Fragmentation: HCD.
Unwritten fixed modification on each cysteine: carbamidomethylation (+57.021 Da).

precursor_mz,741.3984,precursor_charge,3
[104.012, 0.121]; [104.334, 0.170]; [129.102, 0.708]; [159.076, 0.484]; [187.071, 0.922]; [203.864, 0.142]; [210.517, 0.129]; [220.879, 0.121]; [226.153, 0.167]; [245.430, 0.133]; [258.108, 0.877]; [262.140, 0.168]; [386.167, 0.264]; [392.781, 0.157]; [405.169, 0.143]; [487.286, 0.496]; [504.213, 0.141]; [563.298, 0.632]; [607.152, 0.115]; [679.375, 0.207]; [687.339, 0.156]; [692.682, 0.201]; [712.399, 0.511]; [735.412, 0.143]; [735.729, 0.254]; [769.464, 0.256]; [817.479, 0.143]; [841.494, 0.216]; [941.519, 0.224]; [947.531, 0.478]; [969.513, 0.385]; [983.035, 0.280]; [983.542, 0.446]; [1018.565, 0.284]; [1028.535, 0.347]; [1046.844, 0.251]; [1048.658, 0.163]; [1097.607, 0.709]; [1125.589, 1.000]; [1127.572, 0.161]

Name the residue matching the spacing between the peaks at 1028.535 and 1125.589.
Measured gap 97.054 versus residue mass 97.053: a match to proline (P).

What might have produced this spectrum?
  DAAAGITRNVKPSQTPQPKDK	0.99

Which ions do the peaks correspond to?
129.102	y1-H2O
159.076	a2
187.071	b2
226.153	int KP
258.108	b3
262.140	y2
386.167	b5
487.286	y4
563.298	y10(2+)
679.375	y19(3+)
712.399	y6
735.729	p-NH3(3+)
941.519	a10
947.531	y17(2+)
969.513	b10
1018.565	y19(2+)
1028.535	y9
1097.607	b11
1125.589	y10